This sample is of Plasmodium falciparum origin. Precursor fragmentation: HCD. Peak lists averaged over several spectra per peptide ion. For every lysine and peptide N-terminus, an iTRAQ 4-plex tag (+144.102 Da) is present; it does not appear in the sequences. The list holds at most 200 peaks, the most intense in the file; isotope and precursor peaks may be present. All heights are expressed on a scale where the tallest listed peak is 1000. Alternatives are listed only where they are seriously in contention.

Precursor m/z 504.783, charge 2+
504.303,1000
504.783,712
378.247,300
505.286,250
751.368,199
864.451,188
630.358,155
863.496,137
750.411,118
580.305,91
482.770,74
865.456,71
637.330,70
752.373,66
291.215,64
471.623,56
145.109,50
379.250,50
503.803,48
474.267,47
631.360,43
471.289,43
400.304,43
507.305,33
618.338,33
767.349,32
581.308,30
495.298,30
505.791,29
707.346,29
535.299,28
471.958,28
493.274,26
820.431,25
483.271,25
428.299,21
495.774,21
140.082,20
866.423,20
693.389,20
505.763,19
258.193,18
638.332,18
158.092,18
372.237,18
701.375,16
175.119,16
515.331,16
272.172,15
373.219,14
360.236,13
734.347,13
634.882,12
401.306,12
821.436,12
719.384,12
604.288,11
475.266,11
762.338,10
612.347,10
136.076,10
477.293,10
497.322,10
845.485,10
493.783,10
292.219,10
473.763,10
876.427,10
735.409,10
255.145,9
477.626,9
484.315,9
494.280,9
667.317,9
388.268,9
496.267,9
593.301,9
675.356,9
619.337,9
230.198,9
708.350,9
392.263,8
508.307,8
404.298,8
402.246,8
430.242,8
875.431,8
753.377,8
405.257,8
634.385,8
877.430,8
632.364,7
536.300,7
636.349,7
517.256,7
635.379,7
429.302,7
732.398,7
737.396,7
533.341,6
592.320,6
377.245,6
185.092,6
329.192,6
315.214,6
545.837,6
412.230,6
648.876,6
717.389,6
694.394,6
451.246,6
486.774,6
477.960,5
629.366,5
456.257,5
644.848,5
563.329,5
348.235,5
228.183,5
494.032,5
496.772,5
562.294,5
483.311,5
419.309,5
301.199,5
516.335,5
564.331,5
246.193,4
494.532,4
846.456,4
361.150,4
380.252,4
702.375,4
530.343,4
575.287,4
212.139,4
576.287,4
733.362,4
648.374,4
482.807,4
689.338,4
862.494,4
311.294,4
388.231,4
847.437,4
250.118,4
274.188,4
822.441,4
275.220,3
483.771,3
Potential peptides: {"INYTTPR": "very high"}
Mods: only the fixed ones; Formula: C42[13C]3H73N12[15N]O13; Calculated mass: 1007.5522 Da; Share of listed intensity explained: 34%; Order not fixed by the main ion series: none
Peak annotations: 136.08 (imm(Y)) | 145.11 (intact tag) | 158.09 (y1-17) | 175.12 (y1) | 230.20 (a1) | 255.15 (y2-17) | 258.19 (b1) | 272.17 (y2) | 372.24 (b2) | 373.22 (y3) | 456.26 (y4-18) | 474.27 (y4) | 475.27 (y4 isotope) | 495.77 (precursor-18(2+)) | 496.27 (precursor-17(2+)) | 496.77 (precursor-17(2+) isotope) | 504.78 (precursor(2+)) | 505.29 (precursor(2+) isotope) | 505.79 (precursor(2+) 2nd isotope) | 507.31 (a3) | 508.31 (a3 isotope) | 535.30 (b3) | 536.30 (b3 isotope) | 618.34 (b4-18) | 619.34 (b4-18 isotope) | 636.35 (b4) | 637.33 (y5) | 638.33 (y5 isotope) | 719.38 (b5-18) | 733.36 (y6-18) | 734.35 (y6-17) | 737.40 (b5) | 751.37 (y6) | 752.37 (y6 isotope) | 753.38 (y6 2nd isotope)